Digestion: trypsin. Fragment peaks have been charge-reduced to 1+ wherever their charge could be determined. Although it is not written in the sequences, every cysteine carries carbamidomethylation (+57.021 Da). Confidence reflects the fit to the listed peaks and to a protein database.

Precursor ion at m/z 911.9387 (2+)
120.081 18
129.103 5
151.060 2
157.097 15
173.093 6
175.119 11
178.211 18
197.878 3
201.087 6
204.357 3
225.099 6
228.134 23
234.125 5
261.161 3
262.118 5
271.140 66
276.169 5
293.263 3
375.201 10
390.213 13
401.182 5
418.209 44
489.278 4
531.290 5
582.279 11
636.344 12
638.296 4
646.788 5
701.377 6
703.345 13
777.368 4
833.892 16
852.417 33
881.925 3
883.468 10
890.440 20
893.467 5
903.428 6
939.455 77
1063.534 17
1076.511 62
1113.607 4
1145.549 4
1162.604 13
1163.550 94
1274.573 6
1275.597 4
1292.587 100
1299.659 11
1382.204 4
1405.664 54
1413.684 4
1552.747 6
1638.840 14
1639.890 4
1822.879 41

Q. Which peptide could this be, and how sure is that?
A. [Carbamyl]-LNFLESHSSEFNVTR
Reliability: high

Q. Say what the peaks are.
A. [(1292.587, "y11"), (1163.550, "y10"), (939.455, "y8"), (271.140, "b2"), (1076.511, "y9"), (1405.664, "y12"), (418.209, "b3"), (1822.879, "precursor"), (852.417, "y7"), (120.081, "imm(F)"), (833.892, "y14++"), (157.097, "b1"), (390.213, "a3"), (703.345, "y12++"), (636.344, "y5"), (582.279, "y10++"), (175.119, "y1"), (375.201, "int(NFL)"), (903.428, "precursor-NH3++"), (1274.573, "y11-H2O"), (1552.747, "y13"), (225.099, "int(SH)"), (262.118, "int(NF)"), (531.290, "b4"), (234.125, "int(NF-CO)"), (401.182, "b3-NH3"), (129.103, "a1"), (646.788, "y11++"), (276.169, "y2"), (489.278, "y4"), (1145.549, "y10-H2O"), (638.296, "y11-NH3++"), (261.161, "int(FL)")]

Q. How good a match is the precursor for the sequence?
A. Taking 911.9396 as the calculated m/z, the error equals -0.9 ppm.

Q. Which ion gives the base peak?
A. m/z 1292.587, ion y11, the last 11 residues (ESHSSEFNVTR), charge 1+.